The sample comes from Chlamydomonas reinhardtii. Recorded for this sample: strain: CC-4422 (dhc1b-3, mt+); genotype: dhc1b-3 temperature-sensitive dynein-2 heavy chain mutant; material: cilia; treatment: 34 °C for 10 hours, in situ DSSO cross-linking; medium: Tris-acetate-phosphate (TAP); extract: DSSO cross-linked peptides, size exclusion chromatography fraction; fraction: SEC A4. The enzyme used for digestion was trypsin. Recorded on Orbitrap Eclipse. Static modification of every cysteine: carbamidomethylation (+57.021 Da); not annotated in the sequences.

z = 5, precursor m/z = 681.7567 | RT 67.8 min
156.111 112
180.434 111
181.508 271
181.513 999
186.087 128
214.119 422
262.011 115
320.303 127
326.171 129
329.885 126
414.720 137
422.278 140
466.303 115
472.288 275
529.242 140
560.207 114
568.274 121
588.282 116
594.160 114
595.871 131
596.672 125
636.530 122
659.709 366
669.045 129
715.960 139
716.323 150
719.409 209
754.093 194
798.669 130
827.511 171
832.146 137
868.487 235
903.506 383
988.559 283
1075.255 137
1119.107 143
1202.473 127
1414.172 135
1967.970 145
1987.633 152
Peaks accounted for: 472.29 [y4] | 827.51 [y7 +NKL] | 595.87 [y10++ +HLI] | 903.51 [y16++] | 988.56 [y18++ +GL] | 754.09 [y21+++ +GNL] | 214.12 [b2 +VN] | 326.17 [internal PID] | 716.32 [internal PIDFEN]
Peptide call: VNPIDFENSEGNLGLANALMDHLINKLPISR
Assignment confidence: 60%
Other contenders: anything else, 40%